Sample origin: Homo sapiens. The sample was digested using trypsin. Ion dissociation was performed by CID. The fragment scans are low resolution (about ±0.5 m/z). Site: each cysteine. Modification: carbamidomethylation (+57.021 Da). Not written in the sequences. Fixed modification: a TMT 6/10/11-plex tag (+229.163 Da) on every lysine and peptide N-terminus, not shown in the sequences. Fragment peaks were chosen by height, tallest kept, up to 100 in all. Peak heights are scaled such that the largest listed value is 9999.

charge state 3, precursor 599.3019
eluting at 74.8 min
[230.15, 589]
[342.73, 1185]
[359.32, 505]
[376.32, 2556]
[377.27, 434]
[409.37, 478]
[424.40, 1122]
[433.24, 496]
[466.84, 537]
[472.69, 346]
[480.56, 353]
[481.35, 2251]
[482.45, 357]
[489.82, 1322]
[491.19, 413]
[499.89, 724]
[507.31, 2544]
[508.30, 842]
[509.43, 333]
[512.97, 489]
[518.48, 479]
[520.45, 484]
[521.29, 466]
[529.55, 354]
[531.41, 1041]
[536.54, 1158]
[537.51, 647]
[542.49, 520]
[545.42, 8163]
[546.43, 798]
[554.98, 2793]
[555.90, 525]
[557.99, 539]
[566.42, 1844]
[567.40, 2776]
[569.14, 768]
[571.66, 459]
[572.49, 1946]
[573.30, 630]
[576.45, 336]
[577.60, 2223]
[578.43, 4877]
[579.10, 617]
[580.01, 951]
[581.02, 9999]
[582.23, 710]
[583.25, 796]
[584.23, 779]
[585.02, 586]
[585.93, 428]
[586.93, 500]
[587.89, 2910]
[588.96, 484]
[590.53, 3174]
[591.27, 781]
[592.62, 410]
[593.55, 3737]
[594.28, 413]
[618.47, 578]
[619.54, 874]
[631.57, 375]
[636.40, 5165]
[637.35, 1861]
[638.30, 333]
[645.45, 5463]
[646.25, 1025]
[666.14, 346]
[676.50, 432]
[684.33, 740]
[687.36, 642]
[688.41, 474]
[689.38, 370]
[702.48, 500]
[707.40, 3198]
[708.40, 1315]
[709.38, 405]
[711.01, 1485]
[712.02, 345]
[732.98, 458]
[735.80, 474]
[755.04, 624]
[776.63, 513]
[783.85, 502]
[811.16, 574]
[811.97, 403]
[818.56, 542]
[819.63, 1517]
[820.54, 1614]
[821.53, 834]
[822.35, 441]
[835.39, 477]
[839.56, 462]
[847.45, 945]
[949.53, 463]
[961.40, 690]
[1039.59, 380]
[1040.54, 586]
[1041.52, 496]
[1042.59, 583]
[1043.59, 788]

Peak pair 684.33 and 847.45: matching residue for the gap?
gap=163.12; residue=tyrosine (Y); residue mass=163.06

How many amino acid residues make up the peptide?
It contains 11 residues.

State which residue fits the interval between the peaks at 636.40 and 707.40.
The gap is 71.00, which matches alanine (A), residue mass 71.04.

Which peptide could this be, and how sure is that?
  AMHDYNQAEMK	confident, 99%

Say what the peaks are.
376.32 y1 | 507.31 y2 | 636.40 y3 | 707.40 y4 | 835.39 y5 | 949.53 y6 | 684.33 b4 | 342.73 b4++ | 847.45 b5 | 424.40 b5++ | 961.40 b6 | 481.35 b6++ | 545.42 b7++ | 581.02 b8++ | 645.45 b9++ | 711.01 b10++ | 536.54 b7-H2O++ | 593.55 precursor-H2O+++ | 377.27 y1 isotope | 508.30 y2 isotope | 637.35 y3 isotope | 708.40 y4 isotope

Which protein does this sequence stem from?
Syntaxin-11 (STX11, O75558), residues 142 to 152.

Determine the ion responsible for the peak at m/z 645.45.
Ion: b9++. m/z: 645.45. Corresponds to the first 9 residues (AMHDYNQAE), charge 2+.

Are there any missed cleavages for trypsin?
Missed sites: 0.